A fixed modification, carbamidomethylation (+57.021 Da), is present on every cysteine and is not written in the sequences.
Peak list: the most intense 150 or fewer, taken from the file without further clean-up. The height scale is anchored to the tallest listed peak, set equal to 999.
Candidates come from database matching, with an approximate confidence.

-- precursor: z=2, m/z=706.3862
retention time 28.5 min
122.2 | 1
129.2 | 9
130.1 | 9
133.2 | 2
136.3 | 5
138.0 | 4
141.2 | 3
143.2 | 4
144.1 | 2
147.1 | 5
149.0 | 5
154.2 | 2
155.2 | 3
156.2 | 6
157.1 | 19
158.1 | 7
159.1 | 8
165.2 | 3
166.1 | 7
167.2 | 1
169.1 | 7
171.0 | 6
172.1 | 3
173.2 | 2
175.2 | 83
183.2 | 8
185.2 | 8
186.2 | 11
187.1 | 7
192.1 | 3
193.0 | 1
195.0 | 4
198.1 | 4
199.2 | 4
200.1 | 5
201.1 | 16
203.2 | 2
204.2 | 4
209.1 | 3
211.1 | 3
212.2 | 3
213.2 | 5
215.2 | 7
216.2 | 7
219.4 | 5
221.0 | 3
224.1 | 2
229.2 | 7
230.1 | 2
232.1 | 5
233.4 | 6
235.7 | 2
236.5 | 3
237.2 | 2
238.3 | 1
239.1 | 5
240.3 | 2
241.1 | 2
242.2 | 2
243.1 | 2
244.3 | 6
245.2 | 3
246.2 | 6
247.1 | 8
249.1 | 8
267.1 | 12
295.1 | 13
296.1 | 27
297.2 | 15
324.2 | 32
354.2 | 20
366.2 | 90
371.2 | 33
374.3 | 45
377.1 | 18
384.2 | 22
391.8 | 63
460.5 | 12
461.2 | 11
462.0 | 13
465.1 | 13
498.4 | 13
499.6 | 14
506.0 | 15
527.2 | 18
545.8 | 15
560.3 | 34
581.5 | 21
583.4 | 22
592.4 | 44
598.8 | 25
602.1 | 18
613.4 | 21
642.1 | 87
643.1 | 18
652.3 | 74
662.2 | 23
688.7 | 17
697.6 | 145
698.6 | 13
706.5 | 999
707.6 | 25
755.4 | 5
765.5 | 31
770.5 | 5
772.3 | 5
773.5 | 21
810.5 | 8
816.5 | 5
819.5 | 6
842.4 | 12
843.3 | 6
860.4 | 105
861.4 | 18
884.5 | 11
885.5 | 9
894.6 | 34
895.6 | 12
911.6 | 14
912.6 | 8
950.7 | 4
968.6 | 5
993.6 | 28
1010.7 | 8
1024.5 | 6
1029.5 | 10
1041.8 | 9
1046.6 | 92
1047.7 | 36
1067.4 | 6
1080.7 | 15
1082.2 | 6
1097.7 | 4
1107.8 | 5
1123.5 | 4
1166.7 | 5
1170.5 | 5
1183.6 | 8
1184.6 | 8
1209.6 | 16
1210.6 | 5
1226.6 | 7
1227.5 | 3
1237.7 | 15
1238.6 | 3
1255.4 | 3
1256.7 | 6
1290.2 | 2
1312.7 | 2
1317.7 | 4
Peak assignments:
175.2,y1
371.2,y3
527.2,y4
391.8,y7++
911.6,y8
1010.7,y9
506.0,y9++
1097.7,y10
642.1,y12++
1041.8,b10
1237.7,b12
157.1,y1-H2O
581.5,y5-NH3
765.5,y7-NH3
894.6,y8-NH3
993.6,y9-NH3
1080.7,y10-NH3
169.1,b2-H2O
384.2,b4-H2O
1024.5,b10-NH3
159.1,a2
374.3,a4
697.6,p-H2O++
895.6,y8-NH3 13C
912.6,y8 13C
1238.6,b12 13C
Sequence: EGQSVELAARPVR
Certainty: near certain
Runners-up: n/a
Theoretical neutral mass: 1410.7579 Da; Mass error: -0.1 ppm; Matched intensity: 24%; From protein: tRNA pseudouridine synthase B (truB, I7G914); Protein positions: 142-154

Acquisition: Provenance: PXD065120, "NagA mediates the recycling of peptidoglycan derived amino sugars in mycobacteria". Species of origin: Mycolicibacterium smegmatis. The proteins underwent trypsin digestion. Acquisition instrument: Orbitrap Fusion. Expect fragment mass errors of up to 0.5 m/z.